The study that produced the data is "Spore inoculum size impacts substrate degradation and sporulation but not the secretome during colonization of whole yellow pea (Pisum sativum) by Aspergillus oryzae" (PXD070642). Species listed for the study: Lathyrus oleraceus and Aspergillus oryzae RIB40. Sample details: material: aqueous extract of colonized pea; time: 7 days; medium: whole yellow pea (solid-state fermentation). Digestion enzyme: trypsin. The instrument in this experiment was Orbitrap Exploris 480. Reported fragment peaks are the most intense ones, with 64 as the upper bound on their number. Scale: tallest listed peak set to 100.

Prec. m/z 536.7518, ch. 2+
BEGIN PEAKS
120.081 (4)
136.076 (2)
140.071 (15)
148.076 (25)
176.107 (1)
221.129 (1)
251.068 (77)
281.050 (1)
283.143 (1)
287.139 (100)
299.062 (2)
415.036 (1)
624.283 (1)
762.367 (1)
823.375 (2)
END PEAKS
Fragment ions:
  762.37 y7
  283.14 a2
  120.08 F immonium
  136.08 Y immonium
Proposed sequence: FYEAVNSDK
P(correct): 60%
Not ruled out: something else (confidence 40%)
Precursor neutral mass: 1071.489 Da